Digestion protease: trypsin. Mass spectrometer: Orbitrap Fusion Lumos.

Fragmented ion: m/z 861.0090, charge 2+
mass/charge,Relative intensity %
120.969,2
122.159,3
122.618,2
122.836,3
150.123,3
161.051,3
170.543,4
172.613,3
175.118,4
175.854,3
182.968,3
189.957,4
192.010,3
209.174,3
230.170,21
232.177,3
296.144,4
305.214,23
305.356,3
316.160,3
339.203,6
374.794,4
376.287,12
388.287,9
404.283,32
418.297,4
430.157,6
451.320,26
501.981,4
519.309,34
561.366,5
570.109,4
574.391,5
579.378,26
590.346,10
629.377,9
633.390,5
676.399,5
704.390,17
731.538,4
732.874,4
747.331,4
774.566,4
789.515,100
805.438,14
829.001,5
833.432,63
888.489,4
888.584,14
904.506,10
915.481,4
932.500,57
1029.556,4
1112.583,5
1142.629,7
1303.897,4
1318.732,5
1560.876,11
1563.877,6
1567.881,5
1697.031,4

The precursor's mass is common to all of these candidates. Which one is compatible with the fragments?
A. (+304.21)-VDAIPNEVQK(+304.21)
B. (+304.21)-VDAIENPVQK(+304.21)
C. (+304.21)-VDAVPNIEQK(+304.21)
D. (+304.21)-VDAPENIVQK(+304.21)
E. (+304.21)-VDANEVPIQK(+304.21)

E
How many b and y ions does each candidate match? 6 for A, 6 for B, 6 for C, 6 for D and 12 for E.

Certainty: 0.99
Interpreted peaks:
  305.214 tag ion
  339.203 int. PIQ
  376.287 a1
  404.283 b1
  430.157 int. DANE
  451.320 y1
  519.309 b2
  561.366 y2-H2O
  579.378 y2
  590.346 b3
  676.399 a4
  704.390 b4
  789.515 y4
  805.438 a5
  833.432 b5
  888.584 y5
  904.506 a6
  915.481 b6-NH3
  932.500 b6
  1029.556 b7
  1142.629 b8